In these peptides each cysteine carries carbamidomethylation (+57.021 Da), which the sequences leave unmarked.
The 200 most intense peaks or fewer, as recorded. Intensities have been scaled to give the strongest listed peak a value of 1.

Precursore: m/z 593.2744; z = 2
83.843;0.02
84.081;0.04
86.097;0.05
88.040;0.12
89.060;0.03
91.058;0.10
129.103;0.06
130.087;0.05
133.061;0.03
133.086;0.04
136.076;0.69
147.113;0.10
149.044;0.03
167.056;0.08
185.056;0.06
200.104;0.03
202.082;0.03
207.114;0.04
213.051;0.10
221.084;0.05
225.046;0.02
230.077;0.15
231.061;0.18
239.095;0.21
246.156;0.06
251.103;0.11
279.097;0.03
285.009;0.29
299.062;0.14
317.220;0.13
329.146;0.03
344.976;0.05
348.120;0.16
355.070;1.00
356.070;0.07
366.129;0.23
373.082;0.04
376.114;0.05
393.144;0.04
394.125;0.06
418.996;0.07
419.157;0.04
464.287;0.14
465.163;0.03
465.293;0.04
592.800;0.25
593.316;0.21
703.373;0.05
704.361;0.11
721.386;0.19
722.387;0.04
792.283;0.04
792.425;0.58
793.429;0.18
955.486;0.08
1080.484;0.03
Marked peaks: 84.081 -> Imm-K-NH3; 86.097 -> Imm-L/I; 88.040 -> a1; 129.103 -> y1-H2O; 130.087 -> y1-NH3; 136.076 -> Imm-Y; 147.113 -> y1; 200.104 -> internal AQ; 213.051 -> b2-H2O; 231.061 -> b2; 251.103 -> internal N(deam)Y-CO; 279.097 -> internal N(deam)Y; 317.220 -> y3; 329.146 -> internal AQE; 366.129 -> a3; 376.114 -> b3-H2O; 394.125 -> b3; 464.287 -> y4; 465.163 -> b4; 465.293 -> y4 isotope; 703.373 -> y6-H2O; 704.361 -> y6-NH3; 721.386 -> y6; 722.387 -> y6 isotope; 792.425 -> y7; 793.429 -> y7 isotope; 955.486 -> y8
Match: DN(deam)YAQEFGIK (confident)
Chemical formula: C53H76N12O19; Calculated mass: 1184.5350 Da; Intensity explained: 51%; Precursor neutral mass: 1184.534 Da; Order not shown by the fragments: D1-N2, Q5-E6, G8-I9

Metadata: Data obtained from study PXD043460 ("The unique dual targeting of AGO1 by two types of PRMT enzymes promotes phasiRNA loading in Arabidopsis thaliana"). The material is from Arabidopsis thaliana. Recorded for this sample: extract: in-gel trypsin digest. The protease used was trypsin. Analysis was carried out on Q Exactive.